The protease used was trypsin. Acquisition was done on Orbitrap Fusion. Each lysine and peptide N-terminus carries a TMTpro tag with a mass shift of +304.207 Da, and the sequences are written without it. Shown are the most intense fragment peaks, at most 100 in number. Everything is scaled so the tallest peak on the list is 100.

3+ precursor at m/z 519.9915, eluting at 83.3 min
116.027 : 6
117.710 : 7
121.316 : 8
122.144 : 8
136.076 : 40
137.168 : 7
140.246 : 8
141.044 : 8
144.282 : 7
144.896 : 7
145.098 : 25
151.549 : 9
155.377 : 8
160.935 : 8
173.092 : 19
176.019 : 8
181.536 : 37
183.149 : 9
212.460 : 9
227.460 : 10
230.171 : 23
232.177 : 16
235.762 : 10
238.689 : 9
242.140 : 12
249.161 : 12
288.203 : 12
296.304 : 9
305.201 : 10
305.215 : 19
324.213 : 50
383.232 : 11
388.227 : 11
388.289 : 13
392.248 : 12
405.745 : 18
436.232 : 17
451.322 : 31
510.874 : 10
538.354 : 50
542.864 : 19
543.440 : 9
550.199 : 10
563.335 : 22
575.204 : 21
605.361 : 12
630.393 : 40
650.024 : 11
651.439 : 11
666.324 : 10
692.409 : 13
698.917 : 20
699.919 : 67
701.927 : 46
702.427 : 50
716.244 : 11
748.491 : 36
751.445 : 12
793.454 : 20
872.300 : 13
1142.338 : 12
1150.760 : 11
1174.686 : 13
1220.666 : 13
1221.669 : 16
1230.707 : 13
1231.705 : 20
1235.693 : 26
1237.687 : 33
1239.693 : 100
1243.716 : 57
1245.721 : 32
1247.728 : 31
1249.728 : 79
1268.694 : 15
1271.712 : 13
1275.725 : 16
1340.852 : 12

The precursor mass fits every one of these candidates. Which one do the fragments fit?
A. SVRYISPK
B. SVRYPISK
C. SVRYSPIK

Pick B, SVRYPISK.

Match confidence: 99%
Fragment matches:
451.322 y1 +K
538.354 y2 +S
651.439 y3 +I
748.491 y4 +P
392.248 b1 +S
324.213 b3^2 +VR
405.745 b4^2 +Y
630.393 b3-NH3
793.454 b4-NH3
136.076 imm Y
305.215 cleaved tag